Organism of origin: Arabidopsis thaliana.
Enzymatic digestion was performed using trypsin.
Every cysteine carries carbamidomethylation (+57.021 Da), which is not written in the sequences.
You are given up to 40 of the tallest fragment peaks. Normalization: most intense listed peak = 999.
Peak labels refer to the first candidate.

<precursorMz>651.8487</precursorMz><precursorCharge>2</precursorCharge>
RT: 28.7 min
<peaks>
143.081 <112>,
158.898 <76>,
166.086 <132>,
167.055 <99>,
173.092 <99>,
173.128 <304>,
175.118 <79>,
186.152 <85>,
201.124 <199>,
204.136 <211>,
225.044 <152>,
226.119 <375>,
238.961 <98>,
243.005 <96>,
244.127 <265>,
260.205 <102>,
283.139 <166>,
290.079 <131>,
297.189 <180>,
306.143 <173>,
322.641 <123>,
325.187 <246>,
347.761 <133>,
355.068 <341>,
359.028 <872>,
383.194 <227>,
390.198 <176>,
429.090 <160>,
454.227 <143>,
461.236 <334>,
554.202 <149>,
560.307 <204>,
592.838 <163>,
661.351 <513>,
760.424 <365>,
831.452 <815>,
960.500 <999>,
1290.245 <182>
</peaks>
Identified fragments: b_2+ (143.081), internal-AT (173.092), internal-TV-CO (173.128), internal-TV (201.124), y_2+ (204.136), b_3-H2O+ (226.119), b_3+ (244.127), b_4-H2O+ (325.187), y_4+ (390.198), b_5-H2O+ (454.227), y_5+ (461.236), y_6+ (560.307), y_7+ (661.351), y_8+ (760.424), y_9+ (831.452), y_10+ (960.500)
Top candidate: AATVEAVTVAGEGK [99%]
Monoisotopic mass: 1301.6827 Da; Intensity explained: 58%; Backbone bonds with an ion: 10 of 13; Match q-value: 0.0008; Taxon: Arabidopsis thaliana; Neutral mass: 1301.683 Da